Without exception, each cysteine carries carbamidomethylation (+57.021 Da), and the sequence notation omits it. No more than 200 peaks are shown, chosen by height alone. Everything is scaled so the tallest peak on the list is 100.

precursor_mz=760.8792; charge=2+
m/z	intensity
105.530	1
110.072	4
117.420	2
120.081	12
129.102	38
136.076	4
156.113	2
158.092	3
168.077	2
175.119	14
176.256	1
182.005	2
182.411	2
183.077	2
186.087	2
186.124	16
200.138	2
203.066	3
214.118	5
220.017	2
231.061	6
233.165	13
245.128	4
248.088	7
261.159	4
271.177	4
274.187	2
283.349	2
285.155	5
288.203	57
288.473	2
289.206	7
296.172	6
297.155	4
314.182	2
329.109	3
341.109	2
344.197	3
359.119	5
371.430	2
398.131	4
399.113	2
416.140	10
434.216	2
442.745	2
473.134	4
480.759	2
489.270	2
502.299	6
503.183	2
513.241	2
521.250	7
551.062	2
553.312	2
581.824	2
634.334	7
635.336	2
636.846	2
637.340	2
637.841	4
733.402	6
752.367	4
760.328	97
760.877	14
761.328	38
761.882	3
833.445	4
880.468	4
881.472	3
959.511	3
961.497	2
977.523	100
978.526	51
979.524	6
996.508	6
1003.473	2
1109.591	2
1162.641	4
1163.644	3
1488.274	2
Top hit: DDQGKPFVLSCVR
Conf.: very high
Chemical formula: C65H105N19O21S
Precursor error: -1.0 ppm
Matched intensity: 46%
Backbone bonds with an ion: 11 of 12
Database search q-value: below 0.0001
Observed mass: 1519.744 Da
Stretches of unproven order: none
Marked peaks: 120.081 -> F immonium, 158.092 -> y1-NH3, 175.119 -> y1, 186.087 -> internal QG, 186.124 -> internal GK, 203.066 -> a2, 231.061 -> b2, 245.128 -> internal PF, 274.187 -> y2, 314.182 -> internal QGK, 341.109 -> b3-H2O, 344.197 -> internal PFV, 359.119 -> b3, 398.131 -> b4-H2O, 399.113 -> b4-NH3, 416.140 -> b4, 434.216 -> y3, 489.270 -> y8++, 521.250 -> y4, 553.312 -> y9++, 581.824 -> y10++, 634.334 -> y5, 635.336 -> y5 13C, 636.846 -> y11-H2O++, 637.340 -> y11-NH3++, 733.402 -> y6, 752.367 -> precursor-NH3++, 760.877 -> precursor++, 880.468 -> y7, 881.472 -> y7 13C, 959.511 -> y8-H2O, 977.523 -> y8, 978.526 -> y8 13C, 979.524 -> y8 13C2, 1162.641 -> y10, 1163.644 -> y10 13C

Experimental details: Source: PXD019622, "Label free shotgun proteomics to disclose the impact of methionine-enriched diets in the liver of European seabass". Species: Dicentrarchus labrax. Recorded for this sample: material: liver; time: 85 days of feeding. Proteolysis was carried out with trypsin. Instrument = Q Exactive.